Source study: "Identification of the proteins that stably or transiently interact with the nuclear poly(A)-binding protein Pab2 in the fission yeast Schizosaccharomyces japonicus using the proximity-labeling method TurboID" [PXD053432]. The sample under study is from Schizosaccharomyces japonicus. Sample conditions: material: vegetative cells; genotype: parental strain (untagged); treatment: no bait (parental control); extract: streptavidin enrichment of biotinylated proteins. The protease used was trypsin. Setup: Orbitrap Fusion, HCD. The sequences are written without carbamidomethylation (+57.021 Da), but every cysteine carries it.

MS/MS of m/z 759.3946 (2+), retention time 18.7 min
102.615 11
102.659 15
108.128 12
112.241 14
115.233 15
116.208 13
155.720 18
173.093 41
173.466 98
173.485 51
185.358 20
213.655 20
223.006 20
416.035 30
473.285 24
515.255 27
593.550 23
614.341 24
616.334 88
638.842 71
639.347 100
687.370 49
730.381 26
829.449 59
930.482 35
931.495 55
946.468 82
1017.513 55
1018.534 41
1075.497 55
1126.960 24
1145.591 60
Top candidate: TAVTGASTAAAPAAETK
Estimated confidence: high, 90%
Mods: none
Precursor error: +0.9 ppm
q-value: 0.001
Protein match: Pho88 family protein (snd302, B6JYW1)
Position in protein: 168-184
Organism: Schizosaccharomyces japonicus
Neutral mass: 1516.775 Da
Stretches of unproven order: T1-A2, V3-T4, G5-A6, P12-K17
Ions assigned:
616.334 → y6
1145.591 → y13
829.449 → y9
1017.513 → y11
687.370 → y7
173.093 → b2
930.482 → y10